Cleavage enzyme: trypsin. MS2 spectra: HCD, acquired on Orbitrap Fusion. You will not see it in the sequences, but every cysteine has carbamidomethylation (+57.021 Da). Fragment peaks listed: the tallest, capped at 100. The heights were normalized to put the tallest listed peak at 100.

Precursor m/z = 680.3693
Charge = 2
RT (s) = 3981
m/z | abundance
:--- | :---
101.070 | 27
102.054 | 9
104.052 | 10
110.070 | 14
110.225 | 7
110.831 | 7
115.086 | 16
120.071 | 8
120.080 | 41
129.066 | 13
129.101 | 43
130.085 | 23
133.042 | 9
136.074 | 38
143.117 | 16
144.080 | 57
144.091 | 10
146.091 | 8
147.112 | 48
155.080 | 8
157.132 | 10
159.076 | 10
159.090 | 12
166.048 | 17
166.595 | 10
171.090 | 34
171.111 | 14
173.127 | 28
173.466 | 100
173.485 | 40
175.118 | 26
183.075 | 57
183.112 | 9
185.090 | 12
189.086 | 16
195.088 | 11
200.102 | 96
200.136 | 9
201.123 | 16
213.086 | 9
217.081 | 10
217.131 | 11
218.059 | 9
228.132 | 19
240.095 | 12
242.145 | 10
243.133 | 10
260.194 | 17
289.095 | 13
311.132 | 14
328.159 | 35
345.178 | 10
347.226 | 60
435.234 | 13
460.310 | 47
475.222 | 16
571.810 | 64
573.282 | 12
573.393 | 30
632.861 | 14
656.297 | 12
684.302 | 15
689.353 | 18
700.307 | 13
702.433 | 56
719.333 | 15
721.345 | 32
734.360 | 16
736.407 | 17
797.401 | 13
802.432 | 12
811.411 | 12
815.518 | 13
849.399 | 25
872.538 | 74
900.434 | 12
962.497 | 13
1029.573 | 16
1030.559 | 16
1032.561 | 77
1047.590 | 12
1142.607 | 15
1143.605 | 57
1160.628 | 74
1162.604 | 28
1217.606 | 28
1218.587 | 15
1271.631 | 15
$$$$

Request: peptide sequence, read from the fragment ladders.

For the precursor at m/z 680.3693 in charge state 2+, the neutral mass is 1358.724 Da.

The y series goes from the C-terminus, and its starting value is water plus a proton (19.018):
y1 147.112: +128.094 = K
y2 260.194: +113.082 = L/I
y3 347.226: +87.032 = S
y4 460.310: +113.084 = L/I
y5 573.393: +113.083 = L/I
y6 702.433: +129.040 = E
y7 815.518: +113.085 = L/I
y8 872.538: +57.020 = G
y9 1032.561: +160.023 = C(+57.02)
y10 1160.628: +128.067 = Q
Spacing between the final y ion and MH+: 199.10 = maybe A + Q; order not shown

b ions read from the N-terminal end; the starting point is a proton (1.007):
b2 200.102: +199.095 = maybe A + Q; order not shown
b3 328.159: +128.057 = Q

Putting the steps together: <199.095>QCGLELLSLK. This is not a full sequence. Leu and Ile weigh the same, so both are written L.

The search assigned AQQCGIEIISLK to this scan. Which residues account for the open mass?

AQ accounts for the 199.095 gap (calc. 199.096).
Peptide mass: 1358.723 Da (calculated).

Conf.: very strong
Peaks accounted for: {"b_2": 200.102, "y_9": 1032.561, "y_8": 872.538, "y_10": 1160.628, "y_10-H2O++": 571.810, "y_3": 347.226, "y_10-NH3": 1143.605, "b_2-NH3": 183.075, "y_6": 702.433, "y_1": 147.112, "y_4": 460.310, "y_1-H2O": 129.101, "b_3": 328.159, "y_5": 573.393, "IS-CO internal": 173.127, "immonium Q": 101.070, "y_1-NH3": 130.085, "y_2": 260.194, "IS internal": 201.123, "GI-CO internal": 143.117, "y_10-H2O": 1142.607, "b_3-NH3": 311.132, "GI internal": 171.111, "QC internal": 289.095, "y_7": 815.518, "IE internal": 243.133, "CG internal": 218.059, "IS-H2O internal": 183.112, "immonium C(cam)": 133.042, "immonium E": 102.054}